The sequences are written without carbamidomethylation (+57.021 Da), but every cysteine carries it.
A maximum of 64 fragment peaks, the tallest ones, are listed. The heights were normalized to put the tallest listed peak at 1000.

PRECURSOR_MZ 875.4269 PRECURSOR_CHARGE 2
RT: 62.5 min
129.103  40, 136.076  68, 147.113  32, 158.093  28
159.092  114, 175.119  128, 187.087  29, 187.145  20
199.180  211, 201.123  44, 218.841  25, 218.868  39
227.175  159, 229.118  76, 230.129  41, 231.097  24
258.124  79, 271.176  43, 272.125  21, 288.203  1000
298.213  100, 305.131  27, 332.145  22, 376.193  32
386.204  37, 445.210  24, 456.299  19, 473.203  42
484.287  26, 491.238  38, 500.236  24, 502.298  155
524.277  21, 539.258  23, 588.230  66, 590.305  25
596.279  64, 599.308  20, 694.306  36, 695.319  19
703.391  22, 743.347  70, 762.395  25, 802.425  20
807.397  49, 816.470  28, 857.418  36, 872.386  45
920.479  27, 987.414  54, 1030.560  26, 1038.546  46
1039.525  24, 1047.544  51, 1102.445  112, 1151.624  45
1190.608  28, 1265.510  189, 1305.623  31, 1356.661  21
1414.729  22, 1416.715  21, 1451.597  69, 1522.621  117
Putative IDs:
1. TETLDCDVLLVCVGR - good
PTMs: only the fixed ones
Precursor error: -2.5 ppm
Share of listed intensity explained: 9%
Backbone bonds with an ion: 10 of 14
Source protein: Dihydrolipoyl dehydrogenase (PSYICH_LOCUS2886, A0A9P0G820)
Protein positions: 298-312
Protein's organism: Psylliodes chrysocephalus
Observed mass: 1748.839 Da
Fragment matches:
* 175.119 = y1 +R
* 491.238 = y4 +CVG
* 590.305 = y5 +V
* 703.391 = y6 +L
* 816.470 = y7 +L
* 1030.560 = y9 +DV
* 1190.608 = y10 +C
* 1305.623 = y11 +D
* 231.097 = b2 +TE
* 332.145 = b3 +T
* 158.093 = y1-NH3

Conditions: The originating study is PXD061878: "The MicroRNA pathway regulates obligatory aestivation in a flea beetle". The sample is from Psylliodes chrysocephalus. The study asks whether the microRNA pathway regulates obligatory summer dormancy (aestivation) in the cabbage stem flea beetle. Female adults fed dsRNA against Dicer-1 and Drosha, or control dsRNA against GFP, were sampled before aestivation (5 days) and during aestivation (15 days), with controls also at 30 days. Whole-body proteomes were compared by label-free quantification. Enzymatic digestion was performed using trypsin. Acquisition: HCD on Q Exactive.